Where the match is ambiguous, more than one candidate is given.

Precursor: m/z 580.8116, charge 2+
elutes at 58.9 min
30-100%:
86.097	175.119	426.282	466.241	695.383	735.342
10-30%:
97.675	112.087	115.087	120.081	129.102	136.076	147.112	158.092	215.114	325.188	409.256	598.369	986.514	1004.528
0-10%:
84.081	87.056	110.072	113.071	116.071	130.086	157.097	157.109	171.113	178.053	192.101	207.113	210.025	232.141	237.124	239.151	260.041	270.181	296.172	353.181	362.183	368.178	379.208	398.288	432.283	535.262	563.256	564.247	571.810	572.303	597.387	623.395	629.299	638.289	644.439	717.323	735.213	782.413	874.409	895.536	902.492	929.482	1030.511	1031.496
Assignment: LGVRPGN(deam)SFGR
Probability: 99%
Also possible: -
Molecular formula: C50H81N17O15 | Theoretical neutral mass: 1159.6098 Da | Error: -1.0 ppm | Explained intensity: 72% | Bond coverage: 8 of 10 | Stretches of unproven order: L1-G2, G6-N7
Peak labels:
| m/z | ion |
|---|---|
| 466.24 | y4 |
| 695.38 | b7 |
| 735.34 | y7 |
| 86.10 | immonium L/I |
| 426.28 | b4 |
| 175.12 | y1 |
| 129.10 | internal GV-CO |
| 112.09 | immonium R-NH3 |
| 158.09 | y1-NH3 |
| 120.08 | immonium F |
| 215.11 | y2-NH3 |
| 409.26 | b4-NH3 |
| 986.51 | b10 |
| 157.10 | internal GV |
| 572.30 | prec-NH3 2+ |
| 171.11 | b2 |
| 782.41 | b8 |
| 874.41 | y8-NH3 |
| 362.18 | y3-NH3 |
| 1030.51 | y10-NH3 |
| 157.11 | y1-H2O |
| 270.18 | b3 |
| 398.29 | a4 |
| 368.18 | y7 2+ |
| 571.81 | prec-H2O 2+ |
| 379.21 | y3 |
| 929.48 | b9 |
| 564.25 | y5-NH3 |
| 638.29 | y6 |
| 563.26 | y5-H2O |
| 232.14 | y2 |

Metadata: Organisms in this study: Leishmania tarentolae and Trypanosoma cruzi cruzi. Protease: trypsin. Acquired on Q Exactive with HCD.